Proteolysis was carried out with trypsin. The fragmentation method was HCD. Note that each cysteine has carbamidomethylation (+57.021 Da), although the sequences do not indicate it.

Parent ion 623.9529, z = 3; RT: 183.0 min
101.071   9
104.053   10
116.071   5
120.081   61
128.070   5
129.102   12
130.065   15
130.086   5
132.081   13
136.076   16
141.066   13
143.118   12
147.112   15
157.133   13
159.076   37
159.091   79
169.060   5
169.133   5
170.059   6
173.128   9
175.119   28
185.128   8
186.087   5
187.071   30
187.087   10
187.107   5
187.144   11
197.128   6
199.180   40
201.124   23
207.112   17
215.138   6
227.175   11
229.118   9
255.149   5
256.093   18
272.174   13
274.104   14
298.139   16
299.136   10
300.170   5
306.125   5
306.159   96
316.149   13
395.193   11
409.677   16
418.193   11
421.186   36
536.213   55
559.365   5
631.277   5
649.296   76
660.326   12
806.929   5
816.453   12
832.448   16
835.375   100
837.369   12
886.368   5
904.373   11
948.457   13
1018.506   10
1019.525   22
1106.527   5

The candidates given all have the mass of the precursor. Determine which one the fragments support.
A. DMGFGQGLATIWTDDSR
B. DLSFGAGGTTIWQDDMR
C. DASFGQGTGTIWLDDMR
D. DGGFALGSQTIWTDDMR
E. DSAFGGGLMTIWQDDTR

C. Count of matched b and y ions: 1 for A, 6 for B, 11 for C, 4 for D and 2 for E.

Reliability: near certain
Interpreted peaks: [(835.375, "y6"), (306.159, "y2"), (159.091, "immonium W"), (649.296, "y5"), (120.081, "immonium F"), (536.213, "y4"), (159.076, "a2"), (421.186, "y3"), (187.071, "b2"), (175.119, "y1"), (201.124, "LD-CO internal"), (256.093, "b3-H2O"), (409.677, "y6-NH3(2+)"), (274.104, "b3"), (316.149, "y5-H2O(2+)"), (948.457, "y7"), (272.174, "IW-CO internal"), (418.193, "y6(2+)"), (904.373, "b10-H2O"), (187.144, "TI-CO internal"), (104.053, "immonium M"), (229.118, "LD internal"), (101.071, "immonium Q"), (197.128, "TI-H2O internal"), (215.138, "TI internal"), (186.087, "GQ internal"), (169.060, "b2-H2O"), (1106.527, "y9"), (300.170, "IW internal")]